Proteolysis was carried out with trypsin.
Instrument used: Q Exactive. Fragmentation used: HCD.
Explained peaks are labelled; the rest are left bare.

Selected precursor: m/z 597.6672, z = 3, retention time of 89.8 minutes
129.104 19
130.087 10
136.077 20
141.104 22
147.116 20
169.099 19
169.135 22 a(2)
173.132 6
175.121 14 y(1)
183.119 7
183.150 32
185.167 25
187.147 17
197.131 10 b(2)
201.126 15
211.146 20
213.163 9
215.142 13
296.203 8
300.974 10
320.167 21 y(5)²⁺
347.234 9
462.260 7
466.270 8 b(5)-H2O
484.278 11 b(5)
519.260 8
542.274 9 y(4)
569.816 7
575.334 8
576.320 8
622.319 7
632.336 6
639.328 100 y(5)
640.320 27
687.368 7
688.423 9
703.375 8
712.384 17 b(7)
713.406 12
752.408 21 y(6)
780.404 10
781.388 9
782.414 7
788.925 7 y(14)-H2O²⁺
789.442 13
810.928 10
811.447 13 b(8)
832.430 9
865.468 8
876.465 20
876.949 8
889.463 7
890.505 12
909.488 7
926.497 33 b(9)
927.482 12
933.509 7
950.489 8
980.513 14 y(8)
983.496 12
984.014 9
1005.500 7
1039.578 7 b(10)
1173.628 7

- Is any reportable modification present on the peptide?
  No reportable modification.

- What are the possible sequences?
  PVSSIIDVDILPETHR [0.99]

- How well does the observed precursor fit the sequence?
  Compared with the calculated m/z (597.6597), the error amounts to +12.5 ppm.

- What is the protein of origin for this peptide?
  Partitioning defective 6 homolog beta (PARD6B, Q9BYG5), residues 141 to 156.

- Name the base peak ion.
  It is y(5) at m/z 639.328: the last 5 residues (PETHR), charge 1+.

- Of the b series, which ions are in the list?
  b2, b5, b7, b8, b9 and b10.